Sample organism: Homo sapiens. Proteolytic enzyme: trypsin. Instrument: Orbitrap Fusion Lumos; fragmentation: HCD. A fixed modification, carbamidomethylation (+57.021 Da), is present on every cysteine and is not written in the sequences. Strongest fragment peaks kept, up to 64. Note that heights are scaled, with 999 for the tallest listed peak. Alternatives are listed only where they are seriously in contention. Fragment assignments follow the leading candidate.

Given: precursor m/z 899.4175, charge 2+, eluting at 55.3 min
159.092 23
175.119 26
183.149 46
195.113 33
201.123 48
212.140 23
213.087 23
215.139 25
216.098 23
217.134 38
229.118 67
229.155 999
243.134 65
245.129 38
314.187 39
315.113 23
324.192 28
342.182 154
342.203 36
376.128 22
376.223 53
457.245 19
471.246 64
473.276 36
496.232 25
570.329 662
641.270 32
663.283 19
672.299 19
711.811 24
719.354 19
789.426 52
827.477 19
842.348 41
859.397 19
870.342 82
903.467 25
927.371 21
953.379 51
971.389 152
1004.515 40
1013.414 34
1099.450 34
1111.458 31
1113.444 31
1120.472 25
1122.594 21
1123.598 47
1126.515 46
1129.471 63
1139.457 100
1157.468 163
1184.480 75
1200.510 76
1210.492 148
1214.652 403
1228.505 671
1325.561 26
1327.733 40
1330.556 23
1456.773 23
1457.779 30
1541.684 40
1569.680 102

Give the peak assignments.
- y2, 229.16
- y3, 376.22
- y4, 473.28
- y5, 570.33
- b2, 216.10
- b3, 376.13
- b7, 870.34
- b8, 971.39
- b9, 1157.47
- b10, 1228.51
- b11, 1325.56
- b11²⁺, 663.28
- b12²⁺, 711.81
- b13, 1569.68
- b8-H2O, 953.38
- b9-H2O, 1139.46
- b10-H2O, 1210.49
- a7, 842.35
- a9, 1129.47
- a10, 1200.51
- a13, 1541.68
- int. PP, 195.11
- int. LE-CO, 215.14
- int. PF-CO, 217.13
- int. LE, 243.13
- int. PF, 245.13
- int. PPF, 342.18
- int. HTWA, 496.23
- imm W, 159.09

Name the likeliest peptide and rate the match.
SQCLEDHTWAPPFPI (very strong)

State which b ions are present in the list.
b2, b3, b7, b8, b9, b10, b11, b12 and b13.